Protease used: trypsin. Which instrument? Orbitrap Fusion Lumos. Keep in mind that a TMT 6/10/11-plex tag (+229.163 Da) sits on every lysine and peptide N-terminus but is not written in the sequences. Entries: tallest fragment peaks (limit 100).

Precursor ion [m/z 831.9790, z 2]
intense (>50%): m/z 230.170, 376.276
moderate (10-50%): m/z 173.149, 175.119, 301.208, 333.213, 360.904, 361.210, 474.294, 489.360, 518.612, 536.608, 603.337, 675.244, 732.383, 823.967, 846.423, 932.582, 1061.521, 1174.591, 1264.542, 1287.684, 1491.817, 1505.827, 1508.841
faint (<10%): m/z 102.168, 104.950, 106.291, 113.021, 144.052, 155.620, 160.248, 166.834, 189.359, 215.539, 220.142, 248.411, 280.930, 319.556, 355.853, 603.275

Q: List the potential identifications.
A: MLEENTNILK
ID confidence: high, 99%

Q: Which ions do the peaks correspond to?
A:
ion	m/z
cleaved tag	230.170
a1	333.213
b1	361.210
y1	376.276
b2	474.294
y2	489.360
b3	603.337
b4	732.383
b5	846.423
b7	1061.521
b8	1174.591
b9	1287.684

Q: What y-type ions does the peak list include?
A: y1 and y2.

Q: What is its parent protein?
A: Tropomodulin 2 (TMOD2, A0A8C0TN49), residues 308 to 317; it is shared, with other genes numbering 1.

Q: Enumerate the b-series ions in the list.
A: b1, b2, b3, b4, b5, b7, b8 and b9.

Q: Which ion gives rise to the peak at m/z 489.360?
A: The peak at m/z 489.360 comes from y2, that is, the last 2 residues (LK), charge 1+.